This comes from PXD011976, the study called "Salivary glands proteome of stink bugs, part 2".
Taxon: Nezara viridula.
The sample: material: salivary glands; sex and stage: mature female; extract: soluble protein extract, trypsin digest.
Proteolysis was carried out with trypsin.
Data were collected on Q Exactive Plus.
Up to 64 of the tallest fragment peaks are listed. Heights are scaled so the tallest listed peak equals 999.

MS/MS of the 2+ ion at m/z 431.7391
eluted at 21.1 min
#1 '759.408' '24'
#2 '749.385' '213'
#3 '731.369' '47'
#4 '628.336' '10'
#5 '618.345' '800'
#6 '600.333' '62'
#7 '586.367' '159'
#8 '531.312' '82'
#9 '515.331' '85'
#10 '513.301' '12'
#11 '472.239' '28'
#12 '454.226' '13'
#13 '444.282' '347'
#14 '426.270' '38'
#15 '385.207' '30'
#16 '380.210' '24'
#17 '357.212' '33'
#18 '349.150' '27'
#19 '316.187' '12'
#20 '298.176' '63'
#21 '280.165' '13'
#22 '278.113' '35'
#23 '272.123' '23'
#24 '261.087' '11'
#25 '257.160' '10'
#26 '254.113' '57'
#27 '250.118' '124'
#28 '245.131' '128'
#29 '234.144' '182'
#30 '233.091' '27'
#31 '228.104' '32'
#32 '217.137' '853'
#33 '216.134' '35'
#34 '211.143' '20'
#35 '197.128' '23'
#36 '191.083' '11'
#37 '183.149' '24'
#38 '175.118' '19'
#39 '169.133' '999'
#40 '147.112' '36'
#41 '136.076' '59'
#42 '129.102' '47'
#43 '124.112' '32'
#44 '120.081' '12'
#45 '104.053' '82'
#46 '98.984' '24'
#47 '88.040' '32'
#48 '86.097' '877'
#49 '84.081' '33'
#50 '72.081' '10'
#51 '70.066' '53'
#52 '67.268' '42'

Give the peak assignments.
147.11: y1 +K
234.14: y2 +S
444.28: y4 +PL
531.31: y5 +S
618.35: y6 +S
749.39: y7 +M
245.13: b2 +LM
129.10: y1-H2O
216.13: y2-H2O
426.27: y4-H2O
513.30: y5-H2O
600.33: y6-H2O
731.37: y7-H2O
217.14: a2
183.15: int. PL-CO
211.14: int. PL
254.11: int. SSP-H2O
272.12: int. SSP
280.17: int. SPL-H2O
298.18: int. SPL
385.21: int. SSPL
70.07: imm P
84.08: imm K-NH3
86.10: imm L/I
104.05: imm M

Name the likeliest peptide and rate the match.
LMSSPLSK
Confidence: 99%

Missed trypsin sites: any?
Missed cleavages: none.

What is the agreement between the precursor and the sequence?
Computed m/z 431.7388, giving +0.8 ppm error.

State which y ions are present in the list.
y1, y2, y4, y5, y6 and y7.